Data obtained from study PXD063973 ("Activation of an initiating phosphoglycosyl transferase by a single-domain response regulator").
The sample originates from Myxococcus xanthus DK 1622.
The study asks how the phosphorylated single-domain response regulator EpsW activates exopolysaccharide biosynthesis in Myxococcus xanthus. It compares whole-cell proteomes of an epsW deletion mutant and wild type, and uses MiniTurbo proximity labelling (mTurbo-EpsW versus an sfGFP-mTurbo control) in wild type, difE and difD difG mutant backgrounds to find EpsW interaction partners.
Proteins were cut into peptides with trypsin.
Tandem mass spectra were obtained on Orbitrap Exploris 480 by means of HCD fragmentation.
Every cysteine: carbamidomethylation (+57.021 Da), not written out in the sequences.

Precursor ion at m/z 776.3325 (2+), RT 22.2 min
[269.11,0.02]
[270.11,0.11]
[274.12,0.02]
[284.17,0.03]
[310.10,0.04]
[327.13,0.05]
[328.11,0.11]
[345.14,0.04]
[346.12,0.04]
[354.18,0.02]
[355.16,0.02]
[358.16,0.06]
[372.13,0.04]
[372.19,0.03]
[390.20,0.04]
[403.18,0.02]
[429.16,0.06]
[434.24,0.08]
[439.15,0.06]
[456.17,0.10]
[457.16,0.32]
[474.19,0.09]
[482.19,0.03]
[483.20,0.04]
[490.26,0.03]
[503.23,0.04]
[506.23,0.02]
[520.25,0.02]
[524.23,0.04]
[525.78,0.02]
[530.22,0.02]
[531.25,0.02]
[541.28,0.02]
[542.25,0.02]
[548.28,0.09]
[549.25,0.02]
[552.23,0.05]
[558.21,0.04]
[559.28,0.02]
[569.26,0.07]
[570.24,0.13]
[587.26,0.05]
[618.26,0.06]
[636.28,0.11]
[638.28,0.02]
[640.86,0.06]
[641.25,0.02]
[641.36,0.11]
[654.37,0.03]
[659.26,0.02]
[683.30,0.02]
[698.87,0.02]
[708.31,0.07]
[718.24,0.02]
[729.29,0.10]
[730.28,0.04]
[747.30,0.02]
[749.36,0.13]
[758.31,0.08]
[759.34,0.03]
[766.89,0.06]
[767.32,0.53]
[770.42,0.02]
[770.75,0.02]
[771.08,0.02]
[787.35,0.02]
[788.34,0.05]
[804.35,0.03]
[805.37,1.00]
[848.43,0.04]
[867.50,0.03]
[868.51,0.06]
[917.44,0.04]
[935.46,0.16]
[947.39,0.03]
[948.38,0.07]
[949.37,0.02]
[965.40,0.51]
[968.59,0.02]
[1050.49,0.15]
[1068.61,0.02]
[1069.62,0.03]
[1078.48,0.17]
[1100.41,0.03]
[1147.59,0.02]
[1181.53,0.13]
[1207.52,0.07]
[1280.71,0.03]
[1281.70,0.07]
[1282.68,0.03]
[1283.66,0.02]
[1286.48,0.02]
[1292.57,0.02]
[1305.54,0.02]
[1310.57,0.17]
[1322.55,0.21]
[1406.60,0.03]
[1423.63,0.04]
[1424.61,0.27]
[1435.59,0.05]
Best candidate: QTDELCPCNWTK
Probability correct: 0.99
Formula: C64H98N18O23S2 | Calculated monoisotopic mass: 1550.6494 Da | Precursor mass error: +0.7 ppm | Share of listed intensity explained: 59% | Bonds covered: 8 of 11 | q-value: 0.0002 | From protein: Alkyl hydroperoxide reductase C (ahpC, Q1DC07) | Cleavage: one end was not made by the enzyme
Ion assignments:
int LC: 274.12
b3-18: 327.13
b3-17: 328.11
b3: 345.14
int TDE: 346.12
int DEL: 358.16
int PCN: 372.13
y6^2: 403.18
y3: 434.24
b4-18: 456.17
b4-17: 457.16
b4: 474.19
y7^2: 483.20
y4-17: 531.25
y4: 548.28
int PCNW: 558.21
b5-18: 569.26
b5-17: 570.24
b5: 587.26
int PCNWT: 659.26
y5: 708.31
b6-18: 729.29
b6-17: 730.28
b6: 747.30
precursor-18^2: 767.32
y6-18: 787.35
y6-17: 788.34
y6: 805.37
y7-18: 947.39
y7-17: 948.38
y7: 965.40
y8: 1078.48
b9-18: 1100.41
y9: 1207.52
b10-18: 1286.48
y10-17: 1305.54
y10: 1322.55